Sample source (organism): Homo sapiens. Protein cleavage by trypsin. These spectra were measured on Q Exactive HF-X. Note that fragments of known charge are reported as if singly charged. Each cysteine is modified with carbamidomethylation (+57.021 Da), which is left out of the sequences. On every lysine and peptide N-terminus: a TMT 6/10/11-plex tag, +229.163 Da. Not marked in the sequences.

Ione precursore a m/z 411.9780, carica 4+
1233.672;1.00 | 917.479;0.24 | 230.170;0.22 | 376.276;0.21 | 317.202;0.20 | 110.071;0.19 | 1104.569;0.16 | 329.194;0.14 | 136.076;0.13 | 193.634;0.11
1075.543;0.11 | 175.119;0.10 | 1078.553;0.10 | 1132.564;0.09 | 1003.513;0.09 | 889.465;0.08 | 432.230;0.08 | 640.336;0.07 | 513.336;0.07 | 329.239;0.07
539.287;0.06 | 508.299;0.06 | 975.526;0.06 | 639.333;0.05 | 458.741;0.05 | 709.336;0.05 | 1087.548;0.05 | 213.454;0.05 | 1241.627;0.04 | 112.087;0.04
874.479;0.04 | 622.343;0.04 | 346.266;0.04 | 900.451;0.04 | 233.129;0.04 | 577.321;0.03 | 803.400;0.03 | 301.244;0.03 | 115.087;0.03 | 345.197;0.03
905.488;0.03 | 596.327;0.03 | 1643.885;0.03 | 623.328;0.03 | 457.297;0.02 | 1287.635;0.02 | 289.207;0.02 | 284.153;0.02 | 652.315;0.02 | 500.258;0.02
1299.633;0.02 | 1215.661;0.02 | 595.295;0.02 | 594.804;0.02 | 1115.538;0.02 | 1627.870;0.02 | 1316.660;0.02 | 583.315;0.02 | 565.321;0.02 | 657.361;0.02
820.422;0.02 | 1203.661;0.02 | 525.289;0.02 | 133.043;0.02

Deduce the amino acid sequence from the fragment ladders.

The 4+ precursor at m/z 411.9780 corresponds to a neutral mass of 1643.883 Da.

For the y series, read from the C-terminus and start from water plus a proton (19.018):
y1 376.276: +357.258 = K(+229.16)
y2 513.336: +137.060 = H
y(n) 1087.548: +574.212 = an unassigned stretch
y(n) 1316.660: +229.112 = possibly Q + T (order not shown)
Last y ion to whole peptide (MH+): 328.23 = V with the terminal +229.16

b series, N-terminal residue first, counted from a proton (1.007):
b1 329.239: +328.232 = V with the terminal +229.16
b2 457.297: +128.058 = Q
b(n) 874.479: +417.182 = an unassigned stretch
b(n) 1003.513: +129.034 = E
b(n) 1132.564: +129.051 = E
Beyond the last b ion, up to the whole peptide (MH+, less water): 494.32 = possibly H + K(+229.16) (order not shown)

The complement of y 1087.548 lies 101.05 from b 457.297: T
The complement of y 1087.548 lies 316.13 from b 874.479: possibly C(+57.02) + R (order not shown)

Together the steps give VQT(316.13 Da)EEHK, with each open stretch written as its mass.

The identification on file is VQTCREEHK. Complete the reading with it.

316.13 Da is C[+57.0215]R, whose residues add up to 316.132.
Total: 1643.882 Da calculated, 1643.883 Da from the precursor.

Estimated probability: 0.99
Labelled peaks:
110.07: imm H
112.09: imm R-NH3
133.04: imm C(cam)
230.17: cleaved tag
301.24: a1
329.24: b1
376.28: y1
457.30: b2
513.34: y2
594.80: y7²⁺
874.48: b5
975.53: a6
1003.51: b6
1087.55: y6
1104.57: a7
1115.54: b7-NH3
1132.56: b7
1299.63: y8-NH3
1316.66: y8